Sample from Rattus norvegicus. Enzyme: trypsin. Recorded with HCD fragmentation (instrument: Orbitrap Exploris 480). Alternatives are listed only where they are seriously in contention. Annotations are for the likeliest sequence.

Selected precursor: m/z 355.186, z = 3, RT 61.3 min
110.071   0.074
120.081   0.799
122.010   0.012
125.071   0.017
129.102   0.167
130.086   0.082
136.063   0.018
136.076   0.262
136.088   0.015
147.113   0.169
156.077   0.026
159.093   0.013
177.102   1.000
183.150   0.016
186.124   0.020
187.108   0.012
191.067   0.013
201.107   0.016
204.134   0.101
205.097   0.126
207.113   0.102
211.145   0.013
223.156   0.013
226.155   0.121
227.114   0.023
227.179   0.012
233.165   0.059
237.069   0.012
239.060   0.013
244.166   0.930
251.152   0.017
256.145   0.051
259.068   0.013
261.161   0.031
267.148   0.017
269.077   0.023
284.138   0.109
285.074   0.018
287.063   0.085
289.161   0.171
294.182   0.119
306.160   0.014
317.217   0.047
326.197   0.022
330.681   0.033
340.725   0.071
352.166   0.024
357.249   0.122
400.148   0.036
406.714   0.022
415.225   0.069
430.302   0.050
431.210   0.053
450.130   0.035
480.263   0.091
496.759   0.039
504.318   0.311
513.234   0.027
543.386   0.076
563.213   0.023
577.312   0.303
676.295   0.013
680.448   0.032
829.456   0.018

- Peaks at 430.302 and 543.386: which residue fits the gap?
  The peaks are 113.084 apart, matching leucine or isoleucine (L/I) with residue mass 113.084.

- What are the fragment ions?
  y_1 = 147.113; y_2 = 204.134; y_3 = 317.217; y_4 = 430.302; y_5 = 543.386; y_6 = 680.448; y_6²⁺ = 340.725; y_7²⁺ = 415.225; y_8²⁺ = 496.759; y_1-H2O = 129.102; y_1-NH3 = 130.086; y_2-H2O = 186.124; y_2-NH3 = 187.108; y_7-NH3²⁺ = 406.714; a_2 = 207.113; H immonium = 110.071; Y immonium = 136.076

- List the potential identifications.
  AYC[Methylthio]HILLGK 99%

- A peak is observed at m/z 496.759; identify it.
  mz=496.759; ion=y_8²⁺; description=the last 8 residues (YCHILLGK), charge 2+

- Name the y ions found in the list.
  y1, y2, y3, y4, y5, y6, y7 and y8.